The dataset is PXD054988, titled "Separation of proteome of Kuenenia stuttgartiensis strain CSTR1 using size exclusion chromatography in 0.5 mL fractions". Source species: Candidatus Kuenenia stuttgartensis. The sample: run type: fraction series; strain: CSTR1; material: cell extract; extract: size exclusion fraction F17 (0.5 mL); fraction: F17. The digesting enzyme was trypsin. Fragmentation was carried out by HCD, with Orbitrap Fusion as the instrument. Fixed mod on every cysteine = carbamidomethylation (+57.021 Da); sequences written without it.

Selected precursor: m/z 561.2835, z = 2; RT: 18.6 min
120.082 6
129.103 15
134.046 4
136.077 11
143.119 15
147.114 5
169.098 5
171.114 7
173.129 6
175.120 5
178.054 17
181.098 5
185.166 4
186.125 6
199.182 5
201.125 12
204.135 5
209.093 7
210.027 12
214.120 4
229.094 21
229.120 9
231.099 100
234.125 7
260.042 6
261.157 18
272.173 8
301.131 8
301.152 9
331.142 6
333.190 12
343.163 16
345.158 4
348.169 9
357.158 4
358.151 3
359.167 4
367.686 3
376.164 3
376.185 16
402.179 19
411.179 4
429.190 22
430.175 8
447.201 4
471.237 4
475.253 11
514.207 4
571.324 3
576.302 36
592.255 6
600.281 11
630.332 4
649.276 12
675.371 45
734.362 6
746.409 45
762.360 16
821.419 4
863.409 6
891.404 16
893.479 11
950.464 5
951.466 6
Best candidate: GGNFAVTVDGGK
ID confidence: 99%
PTMs: none
Molecular formula: C48H76N14O17
Theoretical neutral mass: 1120.5513 Da
Share of listed intensity explained: 40%
Bond coverage: 9 of 11
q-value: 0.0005
Neutral mass: 1120.552 Da
Fragment ions:
120.082 6 Imm-F
129.103 15 y1-H2O
134.046 4 ?
136.077 11 ?
143.119 15 ?
147.114 5 y1
169.098 5 ?
171.114 7 ?
173.129 6 ?
175.120 5 ?
178.054 17 ?
181.098 5 ?
185.166 4 ?
186.125 6 y2-H2O
199.182 5 ?
201.125 12 ?
204.135 5 y2
209.093 7 ?
210.027 12 ?
214.120 4 ?
229.094 21 b3
229.120 9 ?
231.099 100 ?
234.125 7 ?
260.042 6 ?
261.157 18 y3
272.173 8 ?
301.131 8 ?
301.152 9 ?
331.142 6 ?
333.190 12 ?
343.163 16 ?
345.158 4 ?
348.169 9 a4
357.158 4 ?
358.151 3 b4-H2O
359.167 4 ?
367.686 3 ?
376.164 3 b4
376.185 16 y4
402.179 19 ?
411.179 4 ?
429.190 22 b5-H2O
430.175 8 b5-NH3
447.201 4 b5
471.237 4 ?
475.253 11 y5
514.207 4 ?
571.324 3 ?
576.302 36 y6
592.255 6 ?
600.281 11 ?
630.332 4 ?
649.276 12 ?
675.371 45 y7
734.362 6 ?
746.409 45 y8
762.360 16 ?
821.419 4 ?
863.409 6 ?
891.404 16 ?
893.479 11 y9
950.464 5 ?
951.466 6 ?